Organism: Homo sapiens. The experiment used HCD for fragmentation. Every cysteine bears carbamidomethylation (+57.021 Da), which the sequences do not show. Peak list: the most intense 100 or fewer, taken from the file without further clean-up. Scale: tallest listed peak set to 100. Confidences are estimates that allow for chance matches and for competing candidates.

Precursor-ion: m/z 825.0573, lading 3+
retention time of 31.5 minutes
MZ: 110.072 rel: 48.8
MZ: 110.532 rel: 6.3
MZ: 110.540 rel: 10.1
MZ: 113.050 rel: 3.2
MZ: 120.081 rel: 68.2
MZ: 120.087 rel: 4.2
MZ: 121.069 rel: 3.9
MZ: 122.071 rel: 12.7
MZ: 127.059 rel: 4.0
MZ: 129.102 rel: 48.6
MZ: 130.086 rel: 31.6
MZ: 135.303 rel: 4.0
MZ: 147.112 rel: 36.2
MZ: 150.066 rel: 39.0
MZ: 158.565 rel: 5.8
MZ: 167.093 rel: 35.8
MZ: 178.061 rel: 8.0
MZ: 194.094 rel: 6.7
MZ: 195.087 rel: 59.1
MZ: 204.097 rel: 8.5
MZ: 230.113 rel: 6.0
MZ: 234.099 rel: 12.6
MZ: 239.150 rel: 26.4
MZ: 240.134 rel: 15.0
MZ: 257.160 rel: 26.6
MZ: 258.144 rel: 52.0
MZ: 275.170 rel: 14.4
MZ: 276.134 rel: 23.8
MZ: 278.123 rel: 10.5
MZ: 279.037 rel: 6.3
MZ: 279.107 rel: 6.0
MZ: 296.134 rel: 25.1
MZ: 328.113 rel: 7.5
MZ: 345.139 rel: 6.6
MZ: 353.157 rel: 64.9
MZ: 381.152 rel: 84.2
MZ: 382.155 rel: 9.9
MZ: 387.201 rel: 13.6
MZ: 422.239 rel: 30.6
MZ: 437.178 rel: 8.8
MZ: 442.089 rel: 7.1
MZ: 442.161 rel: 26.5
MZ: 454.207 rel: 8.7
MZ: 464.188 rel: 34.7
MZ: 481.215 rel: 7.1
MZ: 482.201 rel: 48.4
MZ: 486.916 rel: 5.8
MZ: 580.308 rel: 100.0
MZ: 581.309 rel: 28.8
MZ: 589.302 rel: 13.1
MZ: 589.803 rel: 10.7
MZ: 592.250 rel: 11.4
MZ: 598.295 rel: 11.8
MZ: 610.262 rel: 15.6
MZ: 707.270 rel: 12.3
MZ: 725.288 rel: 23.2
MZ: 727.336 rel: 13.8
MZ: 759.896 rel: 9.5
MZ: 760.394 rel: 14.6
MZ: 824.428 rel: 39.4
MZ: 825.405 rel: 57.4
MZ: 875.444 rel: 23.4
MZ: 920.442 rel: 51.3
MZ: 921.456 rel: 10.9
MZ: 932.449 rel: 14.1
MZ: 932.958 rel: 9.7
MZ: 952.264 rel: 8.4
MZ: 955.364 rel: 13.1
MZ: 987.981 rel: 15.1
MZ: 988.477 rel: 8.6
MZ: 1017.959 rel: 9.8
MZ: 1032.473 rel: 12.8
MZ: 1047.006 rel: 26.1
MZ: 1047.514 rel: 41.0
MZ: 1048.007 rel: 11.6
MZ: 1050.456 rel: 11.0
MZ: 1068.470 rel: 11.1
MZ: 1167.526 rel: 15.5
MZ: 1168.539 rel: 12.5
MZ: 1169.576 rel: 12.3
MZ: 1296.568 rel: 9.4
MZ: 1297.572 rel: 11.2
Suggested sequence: GEGHTQDTELVETRPAGDGTFQK
P(correct): 99%
Formula: C103H161N31O40 | Calculated mass: 2472.1517 Da | Error: -0.7 ppm | Backbone bonds with an ion: 13 of 22 | Protein: HLA class I histocompatibility antigen, alpha chain E (HLA-E, P13747) | Position in protein: 242-264 | Species: Homo sapiens | Stretches of unproven order: G1-H4, T8-E9, T13-R14, P15-D18, G19-T20
Labelled peaks: 110.072 imm(H) | 120.081 imm(F) | 129.102 y1-H2O | 130.086 y1-NH3 | 147.112 y1 | 167.093 int(GH-CO) | 195.087 int(GH) | 230.113 int(TQ) | 257.160 y2-H2O | 258.144 y2-NH3 | 275.170 y2 | 276.134 int(FQ) | 278.123 int(GHT-H2O) | 296.134 int(GHT) | 345.139 int(TQD) | 353.157 a4 | 381.152 b4 | 382.155 b4 13C | 387.201 int(ETR) | 422.239 y3 | 454.207 a5 | 464.188 b5-H2O | 482.201 b5 | 580.308 y5 | 581.309 y5 13C | 589.302 y11++ | 589.803 y11++ 13C | 592.250 b6-H2O | 610.262 b6 | 707.270 b7-H2O | 725.288 b7 | 759.896 y14++ | 760.394 y14++ 13C | 920.442 y9 | 932.449 y17++ | 932.958 y17++ 13C | 955.364 b9 | 987.981 y18-NH3++ | 988.477 y18-NH3++ 13C | 1017.959 b20-NH3++ | 1047.006 y19++ | 1047.514 y19++ 13C | 1048.007 y19++ 13C2 | 1050.456 b10-H2O | 1068.470 b10 | 1167.526 b11 | 1168.539 b11 13C | 1296.568 b12 | 1297.572 b12 13C